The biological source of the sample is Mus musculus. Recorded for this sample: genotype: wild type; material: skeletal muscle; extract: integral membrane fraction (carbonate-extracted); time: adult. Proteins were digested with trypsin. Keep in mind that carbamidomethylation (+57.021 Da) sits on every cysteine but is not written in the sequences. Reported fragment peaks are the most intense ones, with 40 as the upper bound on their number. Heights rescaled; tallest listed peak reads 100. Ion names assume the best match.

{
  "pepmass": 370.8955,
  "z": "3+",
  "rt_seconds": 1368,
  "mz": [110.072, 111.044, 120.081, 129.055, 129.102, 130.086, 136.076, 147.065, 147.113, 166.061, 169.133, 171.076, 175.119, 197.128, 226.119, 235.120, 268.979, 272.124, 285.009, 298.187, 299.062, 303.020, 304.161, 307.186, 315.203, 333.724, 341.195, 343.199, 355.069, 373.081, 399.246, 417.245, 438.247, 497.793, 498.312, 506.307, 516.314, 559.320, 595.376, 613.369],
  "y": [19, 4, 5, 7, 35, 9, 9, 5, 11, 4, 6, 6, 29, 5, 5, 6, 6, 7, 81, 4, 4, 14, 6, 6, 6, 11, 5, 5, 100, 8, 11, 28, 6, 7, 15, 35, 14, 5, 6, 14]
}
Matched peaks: y1 175.12, y2 304.16, y3 417.25, y4 516.31, y5 613.37, y5++ 307.19, y8++ 506.31, b4 498.31, b5++ 298.19, y8-NH3++ 497.79, internal NRK 399.25
Ranked matches: {"VNRKPVIER": "secure, 99%"}
Molecular formula: C48H87N17O13
Precursor error: -2.0 ppm
Bonds covered: 6 of 8
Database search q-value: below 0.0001
Source protein: Titin (Ttn, A2ASS6)
Species: Mus musculus
Observed mass: 1109.665 Da
Residues whose order the peaks leave open: N2-K4